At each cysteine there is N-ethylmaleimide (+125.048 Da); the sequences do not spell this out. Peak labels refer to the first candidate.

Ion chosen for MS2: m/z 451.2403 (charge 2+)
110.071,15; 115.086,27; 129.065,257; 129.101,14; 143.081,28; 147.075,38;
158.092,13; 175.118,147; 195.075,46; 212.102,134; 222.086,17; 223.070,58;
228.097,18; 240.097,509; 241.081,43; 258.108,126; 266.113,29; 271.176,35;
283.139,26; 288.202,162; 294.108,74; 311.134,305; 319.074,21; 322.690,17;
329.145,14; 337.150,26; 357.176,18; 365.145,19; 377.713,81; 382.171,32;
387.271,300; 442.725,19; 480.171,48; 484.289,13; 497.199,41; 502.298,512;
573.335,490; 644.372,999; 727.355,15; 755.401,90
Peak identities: 175.12 [y1] | 288.20 [y2] | 387.27 [y3] | 502.30 [y4] | 573.34 [y5] | 644.37 [y6] | 322.69 [y6^2] | 258.11 [b2] | 329.15 [b3] | 727.36 [b7] | 158.09 [y1-NH3] | 271.18 [y2-NH3] | 484.29 [y4-H2O] | 755.40 [y7-NH3] | 377.71 [y7-H2O^2] | 240.10 [b2-H2O] | 241.08 [b2-NH3] | 311.13 [b3-H2O] | 382.17 [b4-H2O] | 497.20 [b5-H2O] | 442.73 [precursor-NH3^2] | 115.09 [int AA-CO] | 143.08 [int AA] | 357.18 [int AADV]
Leading candidate: EQAADVLR
Confidence: very strong
Alternatives: none in contention
Calculated monoisotopic mass: 900.4665 Da; Explained intensity: 83%; Bonds covered: 6 of 7; Stretches of unproven order: E1-Q2

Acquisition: Species listed for the study: Yarrowia lipolytica and Rhodotorula toruloides. Experimental condition: strain: IFO0880; material: cells; method: label-free data-dependent acquisition, Orbitrap Fusion Lumos. Proteins were subjected to digestion with trypsin. Fragmentation was done with HCD.